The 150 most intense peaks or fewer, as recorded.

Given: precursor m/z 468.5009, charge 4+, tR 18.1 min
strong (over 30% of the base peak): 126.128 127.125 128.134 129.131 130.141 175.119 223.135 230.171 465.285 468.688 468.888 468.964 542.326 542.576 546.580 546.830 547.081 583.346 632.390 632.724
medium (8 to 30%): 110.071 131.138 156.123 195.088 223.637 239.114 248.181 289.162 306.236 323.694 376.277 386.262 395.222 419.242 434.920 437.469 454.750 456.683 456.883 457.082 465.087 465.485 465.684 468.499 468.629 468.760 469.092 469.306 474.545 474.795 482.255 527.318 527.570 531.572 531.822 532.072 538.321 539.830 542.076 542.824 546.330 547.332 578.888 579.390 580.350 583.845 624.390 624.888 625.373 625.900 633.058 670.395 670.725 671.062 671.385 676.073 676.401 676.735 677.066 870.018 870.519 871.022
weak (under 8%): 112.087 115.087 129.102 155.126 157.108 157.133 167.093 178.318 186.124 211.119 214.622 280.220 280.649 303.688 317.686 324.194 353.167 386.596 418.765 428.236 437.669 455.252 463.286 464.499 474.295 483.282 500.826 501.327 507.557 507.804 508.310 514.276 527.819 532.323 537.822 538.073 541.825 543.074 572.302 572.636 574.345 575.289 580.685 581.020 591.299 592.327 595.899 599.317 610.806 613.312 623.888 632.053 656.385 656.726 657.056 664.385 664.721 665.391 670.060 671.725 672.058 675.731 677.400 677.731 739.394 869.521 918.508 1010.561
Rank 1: [+229.1629]-RQHAADTSEARPFR (confidence 90%)
Modified residues: a TMT 6/10/11-plex tag on the N-terminus
Molecular formula: C76[13C]4H128N27[15N]O24
Calculated monoisotopic mass: 1869.9761 Da
Error: -0.8 ppm
Cleavages seen: 6 of 13
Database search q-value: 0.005
From protein: SPATS2-like protein (SPATS2L, Q9NUQ6)
Position in protein: 511-524
Residues whose order the peaks leave open: R1-H3, A5-D6, T7-E9, A10-R11, P12-F13
Explained peaks: 110.07 [imm H] | 112.09 [imm R-NH3] | 126.13 [reporter ion] | 127.13 [reporter ion] | 128.13 [reporter ion] | 129.13 [reporter ion] | 130.14 [reporter ion] | 131.14 [reporter ion] | 157.11 [y1-H2O] | 175.12 [y1] | 230.17 [whole tag] | 317.69 [b3-NH3^2+] | 323.69 [y5^2+] | 324.19 [y5^2+ isotope] | 419.24 [y3] | 454.75 [b6^2+] | 455.25 [b6^2+ isotope] | 468.50 [p^4+] | 482.26 [y8^2+] | 575.29 [y10^2+] | 610.81 [y11^2+] | 613.31 [b9^2+]

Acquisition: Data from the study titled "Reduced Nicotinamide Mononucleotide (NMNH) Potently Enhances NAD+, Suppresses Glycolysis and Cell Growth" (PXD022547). The sample is from Homo sapiens. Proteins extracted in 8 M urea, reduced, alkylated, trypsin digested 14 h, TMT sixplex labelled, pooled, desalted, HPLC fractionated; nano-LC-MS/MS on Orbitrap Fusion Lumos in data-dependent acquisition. The digest was prepared with trypsin. Instrument: Orbitrap Fusion Lumos (fragmentation by HCD).